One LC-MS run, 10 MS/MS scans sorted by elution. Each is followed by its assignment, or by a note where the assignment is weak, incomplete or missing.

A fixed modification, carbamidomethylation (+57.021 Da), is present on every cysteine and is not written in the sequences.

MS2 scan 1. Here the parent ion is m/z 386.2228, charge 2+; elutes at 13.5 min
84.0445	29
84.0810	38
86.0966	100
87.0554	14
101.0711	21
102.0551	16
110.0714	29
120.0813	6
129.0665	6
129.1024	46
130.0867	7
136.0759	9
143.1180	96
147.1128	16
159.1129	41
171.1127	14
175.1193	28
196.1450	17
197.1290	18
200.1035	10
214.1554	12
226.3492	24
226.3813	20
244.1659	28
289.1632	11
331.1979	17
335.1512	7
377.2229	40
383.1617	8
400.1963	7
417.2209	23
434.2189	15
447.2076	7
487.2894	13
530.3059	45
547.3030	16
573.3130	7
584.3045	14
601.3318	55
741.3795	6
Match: GINGVSPK
Posterior probability: 90%
Alternatives: none
Error: +3.1 ppm | Backbone bonds with an ion: 5 of 7 | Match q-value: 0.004 | Species: Homo sapiens | Neutral mass: 770.431 Da
Peak annotations: y1 147.1128 | y2 244.1659 | y3 331.1979 | y5 487.2894 | y6 601.3318 | b2 171.1127 | y1-18 129.1024 | y1-17 130.0867 | y6-17 584.3045 | a2 143.1180 | immonium K-17 84.0810 | immonium L/I 86.0966 | immonium N 87.0554

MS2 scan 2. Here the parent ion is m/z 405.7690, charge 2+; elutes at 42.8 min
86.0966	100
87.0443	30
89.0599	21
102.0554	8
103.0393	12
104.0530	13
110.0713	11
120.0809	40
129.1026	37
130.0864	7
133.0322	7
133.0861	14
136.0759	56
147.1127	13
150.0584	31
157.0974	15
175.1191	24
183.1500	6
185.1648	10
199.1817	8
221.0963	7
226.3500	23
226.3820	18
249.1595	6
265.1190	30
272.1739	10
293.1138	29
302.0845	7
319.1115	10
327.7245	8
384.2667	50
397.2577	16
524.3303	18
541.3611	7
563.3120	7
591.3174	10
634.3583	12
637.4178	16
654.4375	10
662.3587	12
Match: unidentified
Neutral mass: 809.523 Da

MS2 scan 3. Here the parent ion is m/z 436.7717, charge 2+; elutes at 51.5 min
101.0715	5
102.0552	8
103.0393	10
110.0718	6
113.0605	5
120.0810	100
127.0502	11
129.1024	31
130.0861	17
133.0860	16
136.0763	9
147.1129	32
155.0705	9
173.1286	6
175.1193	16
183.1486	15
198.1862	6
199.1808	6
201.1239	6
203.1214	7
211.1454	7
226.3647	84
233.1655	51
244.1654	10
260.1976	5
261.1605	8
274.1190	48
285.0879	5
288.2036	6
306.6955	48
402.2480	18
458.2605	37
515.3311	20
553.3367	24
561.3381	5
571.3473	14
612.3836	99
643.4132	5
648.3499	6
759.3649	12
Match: FLPLNIR
Posterior probability: 80%
Alternatives: anything else (prob. 20%)
Neutral mass: 871.529 Da
Peak annotations: y1 175.1193 | y2 288.2036 | y3 402.2480 | y4 515.3311 | y5 612.3836 | y5^2 306.6955 | b2 261.1605 | a2 233.1655 | int. LP-28 183.1486 | int. LP 211.1454 | immonium F 120.0810

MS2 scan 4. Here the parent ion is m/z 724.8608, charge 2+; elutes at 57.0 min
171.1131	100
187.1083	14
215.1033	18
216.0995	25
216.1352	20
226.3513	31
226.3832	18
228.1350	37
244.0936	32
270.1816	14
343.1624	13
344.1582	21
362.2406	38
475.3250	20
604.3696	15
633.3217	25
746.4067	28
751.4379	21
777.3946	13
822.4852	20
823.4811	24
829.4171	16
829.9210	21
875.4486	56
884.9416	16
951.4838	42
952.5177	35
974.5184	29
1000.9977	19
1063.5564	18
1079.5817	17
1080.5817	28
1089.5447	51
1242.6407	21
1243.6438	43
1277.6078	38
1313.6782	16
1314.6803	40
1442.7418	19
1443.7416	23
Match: no confident match
Neutral mass: 1447.707 Da
A peptide near this m/z would explain some peaks: GIVDQSQQAYQEAFEISKK, charge 3, m/z 723.70; its peaks: b2 171.1131 | b3 270.1816 | y3 362.2406 | y4 475.3250 | y5 604.3696 | y6 751.4379 | y10 1242.6407 | y11 1313.6782

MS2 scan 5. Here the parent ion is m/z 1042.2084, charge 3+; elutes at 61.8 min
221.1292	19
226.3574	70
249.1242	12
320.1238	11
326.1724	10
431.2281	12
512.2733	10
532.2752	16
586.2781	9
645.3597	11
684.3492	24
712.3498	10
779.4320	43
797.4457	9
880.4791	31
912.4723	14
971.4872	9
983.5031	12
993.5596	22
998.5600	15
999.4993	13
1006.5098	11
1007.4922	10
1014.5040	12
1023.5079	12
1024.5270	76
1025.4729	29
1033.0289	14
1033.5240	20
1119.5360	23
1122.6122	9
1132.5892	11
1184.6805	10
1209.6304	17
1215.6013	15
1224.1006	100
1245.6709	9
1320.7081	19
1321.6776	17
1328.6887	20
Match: none found
Neutral mass: 3123.603 Da

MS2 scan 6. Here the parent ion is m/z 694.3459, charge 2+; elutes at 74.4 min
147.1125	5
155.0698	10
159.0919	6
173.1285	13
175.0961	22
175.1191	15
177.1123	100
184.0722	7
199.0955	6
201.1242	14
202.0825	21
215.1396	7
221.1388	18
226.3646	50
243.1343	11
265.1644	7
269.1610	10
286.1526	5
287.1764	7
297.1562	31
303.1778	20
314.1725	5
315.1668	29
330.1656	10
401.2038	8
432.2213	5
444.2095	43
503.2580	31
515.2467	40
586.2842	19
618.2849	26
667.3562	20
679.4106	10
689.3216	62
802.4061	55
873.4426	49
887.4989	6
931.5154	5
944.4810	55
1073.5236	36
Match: NSLEVPQCVWR
Posterior probability: 25%
Alternatives: NLSEVPQCVWR (prob. 15%); anything else (prob. 60%)
Two adjacent residues could be the other way round.
Neutral mass: 1386.677 Da
Peak annotations (first sequence): y1 175.1191 | y7 944.4810 | y8 1073.5236 | b2 202.0825 | b3 315.1668 | b4 444.2095 | b2-18 184.0722 | b3-18 297.1562 | int. SLE 330.1656 | immonium W 159.0919

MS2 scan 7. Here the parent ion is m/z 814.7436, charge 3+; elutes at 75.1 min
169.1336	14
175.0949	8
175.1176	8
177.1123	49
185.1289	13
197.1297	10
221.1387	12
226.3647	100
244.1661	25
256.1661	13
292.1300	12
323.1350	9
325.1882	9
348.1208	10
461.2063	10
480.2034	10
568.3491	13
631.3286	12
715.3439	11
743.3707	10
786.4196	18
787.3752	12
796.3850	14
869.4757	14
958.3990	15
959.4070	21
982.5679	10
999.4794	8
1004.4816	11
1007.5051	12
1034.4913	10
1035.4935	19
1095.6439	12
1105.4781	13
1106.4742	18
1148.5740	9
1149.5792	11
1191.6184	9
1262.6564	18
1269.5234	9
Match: unassigned
Neutral mass: 2441.209 Da

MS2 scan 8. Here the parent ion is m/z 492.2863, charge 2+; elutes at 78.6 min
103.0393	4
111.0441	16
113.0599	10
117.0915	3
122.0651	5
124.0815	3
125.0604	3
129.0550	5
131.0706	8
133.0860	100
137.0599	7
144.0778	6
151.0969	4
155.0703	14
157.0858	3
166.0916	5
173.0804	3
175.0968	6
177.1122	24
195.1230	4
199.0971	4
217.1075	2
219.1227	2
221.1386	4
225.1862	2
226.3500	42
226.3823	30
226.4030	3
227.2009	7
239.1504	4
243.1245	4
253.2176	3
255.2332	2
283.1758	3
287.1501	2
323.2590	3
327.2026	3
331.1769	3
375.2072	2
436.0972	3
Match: none found
Neutral mass: 982.558 Da

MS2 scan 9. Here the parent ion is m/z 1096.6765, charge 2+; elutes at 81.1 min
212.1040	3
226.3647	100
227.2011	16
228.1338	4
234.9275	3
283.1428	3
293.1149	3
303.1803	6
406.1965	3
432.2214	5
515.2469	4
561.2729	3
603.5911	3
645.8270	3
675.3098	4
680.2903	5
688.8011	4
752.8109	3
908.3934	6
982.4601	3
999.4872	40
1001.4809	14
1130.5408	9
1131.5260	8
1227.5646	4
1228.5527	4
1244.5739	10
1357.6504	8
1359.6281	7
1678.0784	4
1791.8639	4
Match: none found
Neutral mass: 2191.338 Da

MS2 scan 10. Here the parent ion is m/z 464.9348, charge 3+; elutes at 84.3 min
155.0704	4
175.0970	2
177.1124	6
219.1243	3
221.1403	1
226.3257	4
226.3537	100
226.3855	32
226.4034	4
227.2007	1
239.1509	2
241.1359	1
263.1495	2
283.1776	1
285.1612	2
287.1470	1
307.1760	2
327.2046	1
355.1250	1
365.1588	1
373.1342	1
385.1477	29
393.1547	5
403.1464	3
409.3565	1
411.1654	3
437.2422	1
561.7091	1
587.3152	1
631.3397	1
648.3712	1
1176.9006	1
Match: no confident match
Neutral mass: 1391.783 Da

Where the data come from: The sample analysed here came from Homo sapiens. Conditions of this sample: strain: MCF7; material: cells; extract: pan-14-3-3 immunoprecipitation. The sample was digested using trypsin. Note that the data were acquired on Orbitrap Exploris 480 with HCD fragmentation.